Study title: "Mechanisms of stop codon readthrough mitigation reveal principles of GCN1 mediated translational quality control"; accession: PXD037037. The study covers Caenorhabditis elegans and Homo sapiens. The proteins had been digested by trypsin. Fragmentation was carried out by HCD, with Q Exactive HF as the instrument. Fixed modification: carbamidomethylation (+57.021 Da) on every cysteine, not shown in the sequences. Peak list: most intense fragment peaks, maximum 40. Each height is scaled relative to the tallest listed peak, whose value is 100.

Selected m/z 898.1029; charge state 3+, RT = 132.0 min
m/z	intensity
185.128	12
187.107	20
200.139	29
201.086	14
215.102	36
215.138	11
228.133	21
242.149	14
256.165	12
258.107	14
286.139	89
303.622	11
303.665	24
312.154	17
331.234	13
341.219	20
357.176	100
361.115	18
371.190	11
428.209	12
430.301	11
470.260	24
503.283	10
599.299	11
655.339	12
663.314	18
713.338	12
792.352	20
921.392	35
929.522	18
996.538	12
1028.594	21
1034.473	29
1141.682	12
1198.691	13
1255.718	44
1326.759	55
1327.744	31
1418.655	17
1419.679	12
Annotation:
  200.139 a2
  228.133 b2
  341.219 b3
  503.283 y5
  655.339 b6-17
  663.314 y6
  792.352 y7
  921.392 y8
  1034.473 y9
Best hit: NILIM(+15.99)AGDEASTIAEIIEECGGLEK
Estimated confidence: 0.90
Elemental formula: C113H190N28O43S2
Error: -4.2 ppm
Backbone bonds with an ion: 7 of 24
Source protein: Importin subunit alpha-4 (KPNA3, O00505)
Measured neutral mass: 2691.287 Da
Further peaks fit a co-eluting peptide: DVAAIAGGLVDAEALVALK, charge 2, m/z 898.51; its peaks: b2 215.102, b3 286.139, y3 331.234, b4 357.176, y4 430.301, b5 470.260, y9 929.522, y10 1028.594, y11 1141.682, y13 1255.718, y14 1326.759